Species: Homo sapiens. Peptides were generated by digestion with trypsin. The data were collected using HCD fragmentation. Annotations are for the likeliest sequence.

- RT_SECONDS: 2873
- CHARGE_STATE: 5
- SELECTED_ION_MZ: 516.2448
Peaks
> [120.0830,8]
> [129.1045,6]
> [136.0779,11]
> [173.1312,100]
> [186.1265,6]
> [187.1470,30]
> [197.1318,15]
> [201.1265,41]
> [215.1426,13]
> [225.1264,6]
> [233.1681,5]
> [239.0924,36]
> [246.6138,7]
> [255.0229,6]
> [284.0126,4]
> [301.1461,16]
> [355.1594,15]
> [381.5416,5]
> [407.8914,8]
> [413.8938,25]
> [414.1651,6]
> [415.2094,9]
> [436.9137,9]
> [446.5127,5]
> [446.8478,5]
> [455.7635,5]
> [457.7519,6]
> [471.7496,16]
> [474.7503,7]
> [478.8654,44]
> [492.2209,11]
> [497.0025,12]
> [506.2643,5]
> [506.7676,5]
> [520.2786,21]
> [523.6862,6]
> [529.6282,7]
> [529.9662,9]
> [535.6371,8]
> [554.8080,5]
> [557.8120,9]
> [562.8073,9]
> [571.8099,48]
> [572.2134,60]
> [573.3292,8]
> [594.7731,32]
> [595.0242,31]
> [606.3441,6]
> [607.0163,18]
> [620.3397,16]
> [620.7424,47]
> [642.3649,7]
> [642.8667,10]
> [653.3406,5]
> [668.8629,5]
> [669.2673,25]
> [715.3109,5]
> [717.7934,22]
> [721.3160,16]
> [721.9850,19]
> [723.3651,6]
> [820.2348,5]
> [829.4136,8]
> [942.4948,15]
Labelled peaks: 201.1265 b2 +TV, 571.8099 b10^2, 381.5416 b10^3, 620.3397 b11^2 +P, 413.8938 b11^3, 668.8629 b12^2 +P, 506.2643 b9-18^2, 562.8073 b10-18^2, 173.1312 a2, 506.7676 b9-18^2+i
Candidates, best first:
#1 TVTIENHPHLPPPPMC[Carbamidomethyl]SVHPC[Carbamidomethyl]R selected as M+1 (prob. 45%)
#2 TVTIEN[Deamidated]HPHLPPPPMC[Carbamidomethyl]SVHPC[Carbamidomethyl]R (prob. 15%)
#3 other (prob. 40%)
The extra dalton could be deamidation or an isotope peak.